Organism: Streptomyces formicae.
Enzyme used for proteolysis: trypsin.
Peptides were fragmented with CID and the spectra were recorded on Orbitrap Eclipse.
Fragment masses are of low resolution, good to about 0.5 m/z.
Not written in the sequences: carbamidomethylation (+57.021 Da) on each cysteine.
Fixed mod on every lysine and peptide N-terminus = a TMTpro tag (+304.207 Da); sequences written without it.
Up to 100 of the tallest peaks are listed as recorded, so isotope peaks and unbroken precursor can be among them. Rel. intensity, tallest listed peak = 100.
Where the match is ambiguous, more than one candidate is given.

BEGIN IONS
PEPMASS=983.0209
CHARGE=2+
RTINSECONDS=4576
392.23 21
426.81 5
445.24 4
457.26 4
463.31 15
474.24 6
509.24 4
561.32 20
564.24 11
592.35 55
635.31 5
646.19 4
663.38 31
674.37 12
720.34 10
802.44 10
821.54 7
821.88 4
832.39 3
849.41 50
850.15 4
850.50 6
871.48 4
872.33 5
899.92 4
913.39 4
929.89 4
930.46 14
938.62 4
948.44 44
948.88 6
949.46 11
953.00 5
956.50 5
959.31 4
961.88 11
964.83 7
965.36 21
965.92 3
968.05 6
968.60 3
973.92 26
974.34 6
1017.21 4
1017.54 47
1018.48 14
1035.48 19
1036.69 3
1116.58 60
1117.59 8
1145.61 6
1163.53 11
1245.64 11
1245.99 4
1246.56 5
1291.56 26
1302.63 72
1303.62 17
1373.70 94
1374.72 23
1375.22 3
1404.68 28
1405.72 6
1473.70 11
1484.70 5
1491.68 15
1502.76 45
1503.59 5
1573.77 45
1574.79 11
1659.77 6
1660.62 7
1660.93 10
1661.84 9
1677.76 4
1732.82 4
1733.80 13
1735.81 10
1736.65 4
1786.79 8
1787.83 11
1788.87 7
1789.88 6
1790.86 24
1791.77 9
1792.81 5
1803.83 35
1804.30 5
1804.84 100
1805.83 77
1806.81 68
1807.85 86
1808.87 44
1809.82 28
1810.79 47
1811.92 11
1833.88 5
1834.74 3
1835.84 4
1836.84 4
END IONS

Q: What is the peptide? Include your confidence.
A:
1. SAEAGEVSQQLSWIR	0.99

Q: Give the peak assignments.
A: 392.23: b1, 445.24: b2-H2O, 457.26: y3-NH3, 463.31: b2, 474.24: y3, 509.24: y8^2, 561.32: y4, 564.24: a3, 592.35: b3, 635.31: a4, 663.38: b4, 674.37: y5, 720.34: b5, 802.44: y6, 821.54: a6, 832.39: b6-NH3, 849.41: b6, 913.39: y7-NH3, 930.46: y7, 948.44: b7, 973.92: prec-H2O^2, 1017.54: y8, 1018.48: y8 M+1, 1035.48: b8, 1116.58: y9, 1117.59: y9 M+1, 1145.61: b9-H2O, 1163.53: b9, 1245.64: y10, 1291.56: b10, 1302.63: y11, 1303.62: y11 M+1, 1373.70: y12, 1374.72: y12 M+1, 1404.68: b11, 1405.72: b11 M+1, 1473.70: b12-H2O, 1484.70: y13-H2O, 1491.68: b12, 1502.76: y13, 1503.59: y13 M+1, 1573.77: y14, 1574.79: y14 M+1, 1659.77: b13-H2O, 1677.76: b13, 1790.86: b14, 1791.77: b14 M+1